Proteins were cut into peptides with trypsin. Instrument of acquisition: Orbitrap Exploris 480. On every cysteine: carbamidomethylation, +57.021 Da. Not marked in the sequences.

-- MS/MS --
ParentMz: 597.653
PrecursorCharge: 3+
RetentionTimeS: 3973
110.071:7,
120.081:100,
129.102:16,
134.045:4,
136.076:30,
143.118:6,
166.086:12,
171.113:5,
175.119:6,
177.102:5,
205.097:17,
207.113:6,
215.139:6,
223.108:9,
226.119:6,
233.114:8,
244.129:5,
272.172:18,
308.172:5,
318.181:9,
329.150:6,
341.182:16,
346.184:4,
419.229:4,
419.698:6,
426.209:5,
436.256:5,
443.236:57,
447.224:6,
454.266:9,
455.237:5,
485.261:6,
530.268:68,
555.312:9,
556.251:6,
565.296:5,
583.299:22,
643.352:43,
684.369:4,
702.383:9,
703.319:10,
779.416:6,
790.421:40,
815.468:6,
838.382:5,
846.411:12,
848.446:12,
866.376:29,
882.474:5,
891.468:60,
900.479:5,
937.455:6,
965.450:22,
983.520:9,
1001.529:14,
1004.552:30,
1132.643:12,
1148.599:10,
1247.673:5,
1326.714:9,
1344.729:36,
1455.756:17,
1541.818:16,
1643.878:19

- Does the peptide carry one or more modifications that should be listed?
  Negative.

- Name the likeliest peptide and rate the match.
  FGLEPDKLTFLSPNGR
Assignment confidence: 0.99

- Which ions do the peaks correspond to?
  Imm-F = 120.081 | int(GL-CO) = 143.118 | int(GL) = 171.113 | y1+ = 175.119 | a2+ = 177.102 | b2+ = 205.097 | int(LT) = 215.139 | int(DK) = 244.129 | b3+ = 318.181 | int(PDK) = 341.182 | y3+ = 346.184 | a4+ = 419.229 | y4-NH3+ = 426.209 | y4+ = 443.236 | b4+ = 447.224 | int(PDKL) = 454.266 | y5+ = 530.268 | int(PDKLT) = 555.312 | y6+ = 643.352 | int(PDKLTF) = 702.383 | y7+ = 790.421 | b8-H2O+ = 882.474 | y8+ = 891.468 | b8+ = 900.479 | b9-H2O+ = 983.520 | b9+ = 1001.529 | y9+ = 1004.552 | y10+ = 1132.643 | b10+ = 1148.599 | y11+ = 1247.673 | y12-H2O+ = 1326.714 | y12+ = 1344.729 | y13-H2O+ = 1455.756 | y15+ = 1643.878

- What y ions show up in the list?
  y1, y3, y4, y5, y6, y7, y8, y9, y10, y11, y12 and y15.